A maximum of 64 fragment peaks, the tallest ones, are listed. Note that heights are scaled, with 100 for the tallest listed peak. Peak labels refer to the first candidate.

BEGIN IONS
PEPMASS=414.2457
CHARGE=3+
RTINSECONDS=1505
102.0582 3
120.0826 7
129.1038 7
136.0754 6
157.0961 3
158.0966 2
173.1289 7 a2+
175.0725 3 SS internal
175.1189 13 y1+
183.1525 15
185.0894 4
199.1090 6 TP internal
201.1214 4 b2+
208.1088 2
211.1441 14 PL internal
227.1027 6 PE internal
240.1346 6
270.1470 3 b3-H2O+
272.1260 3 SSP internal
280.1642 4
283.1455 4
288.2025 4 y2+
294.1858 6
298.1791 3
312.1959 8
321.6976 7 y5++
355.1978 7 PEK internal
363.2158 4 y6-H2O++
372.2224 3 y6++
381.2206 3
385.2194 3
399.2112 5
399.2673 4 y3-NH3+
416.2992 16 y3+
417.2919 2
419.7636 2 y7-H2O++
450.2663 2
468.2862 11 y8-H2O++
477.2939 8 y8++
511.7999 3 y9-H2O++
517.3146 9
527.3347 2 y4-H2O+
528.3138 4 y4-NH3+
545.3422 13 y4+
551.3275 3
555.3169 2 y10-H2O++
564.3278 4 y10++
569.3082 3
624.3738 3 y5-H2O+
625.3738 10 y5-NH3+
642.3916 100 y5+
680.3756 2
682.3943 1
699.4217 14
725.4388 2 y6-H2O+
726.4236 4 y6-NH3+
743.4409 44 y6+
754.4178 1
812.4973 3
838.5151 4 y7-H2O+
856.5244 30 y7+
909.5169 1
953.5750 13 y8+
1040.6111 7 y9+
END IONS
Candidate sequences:
  LSSPLTPEKIR (99%)
Modifications: none | Calculated monoisotopic mass: 1239.7187 Da | Backbone bonds with an ion: 10 of 10 | Protein match: Aldehyde oxidase 1 (AOX1, P80456) | Protein positions: 1298-1308 | Protein's organism: Oryctolagus cuniculus | Measured neutral mass: 1239.715 Da | Stretches of unproven order: none

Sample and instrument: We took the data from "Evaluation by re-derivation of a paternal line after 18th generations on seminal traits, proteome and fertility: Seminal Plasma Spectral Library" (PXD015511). Organism: Oryctolagus cuniculus. Digestion: trypsin. Measured on TripleTOF 5600.